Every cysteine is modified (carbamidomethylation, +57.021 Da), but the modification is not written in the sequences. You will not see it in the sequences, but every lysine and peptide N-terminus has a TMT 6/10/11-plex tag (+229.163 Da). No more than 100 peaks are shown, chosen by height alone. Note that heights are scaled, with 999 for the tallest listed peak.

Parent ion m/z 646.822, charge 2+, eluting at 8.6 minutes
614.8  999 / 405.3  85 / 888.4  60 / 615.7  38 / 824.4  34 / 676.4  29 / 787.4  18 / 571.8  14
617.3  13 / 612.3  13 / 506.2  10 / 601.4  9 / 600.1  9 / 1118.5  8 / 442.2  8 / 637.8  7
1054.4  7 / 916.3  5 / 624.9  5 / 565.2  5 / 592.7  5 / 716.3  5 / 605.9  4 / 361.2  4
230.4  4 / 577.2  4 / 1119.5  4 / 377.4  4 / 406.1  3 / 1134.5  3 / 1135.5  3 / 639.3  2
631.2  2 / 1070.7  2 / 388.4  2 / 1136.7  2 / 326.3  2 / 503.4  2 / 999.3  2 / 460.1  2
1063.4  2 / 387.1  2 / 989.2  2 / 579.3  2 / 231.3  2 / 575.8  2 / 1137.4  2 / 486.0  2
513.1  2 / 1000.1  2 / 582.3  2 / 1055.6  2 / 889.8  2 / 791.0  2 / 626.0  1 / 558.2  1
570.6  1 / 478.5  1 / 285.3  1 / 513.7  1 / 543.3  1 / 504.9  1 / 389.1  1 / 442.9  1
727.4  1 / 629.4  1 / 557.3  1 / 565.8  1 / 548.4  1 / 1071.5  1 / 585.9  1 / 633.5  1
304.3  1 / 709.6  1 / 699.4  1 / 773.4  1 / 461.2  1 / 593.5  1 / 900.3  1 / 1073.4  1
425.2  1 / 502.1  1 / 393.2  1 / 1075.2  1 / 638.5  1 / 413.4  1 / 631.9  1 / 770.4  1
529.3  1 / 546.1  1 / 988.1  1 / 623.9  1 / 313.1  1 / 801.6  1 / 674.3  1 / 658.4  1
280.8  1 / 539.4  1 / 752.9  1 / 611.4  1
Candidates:
1) M[+15.9949]EAVPDTER (confidence 90%)
Modified residues: oxidation on M1
Elemental formula: C50[13C]4H90N13[15N]O20S
Cleavages seen: 2 of 8
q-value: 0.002
Source protein: (E3-independent) E2 ubiquitin-conjugating enzyme UBE2O (Ube2o, Q6ZPJ3)
Position in protein: 876-884
Taxon: Mus musculus
Measured neutral mass: 1291.629 Da
Residues the ladder does not order: M1-V4, P5-D6, T7-R9
Annotation: 405.3 y3; 676.4 b4; 888.4 b6; 406.1 y3 M+1

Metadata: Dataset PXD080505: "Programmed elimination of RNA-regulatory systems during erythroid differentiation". Species listed for the study: Homo sapiens and Mus musculus. The sample: material: sorted blood reticulocytes; method: TMT multiplexed, SPS-MS3 with FAIMS; fraction: BPRP fraction 06. Cleavage enzyme: trypsin. Note that fragmentation was by CID. The fragment scans are low resolution (about ±0.5 m/z).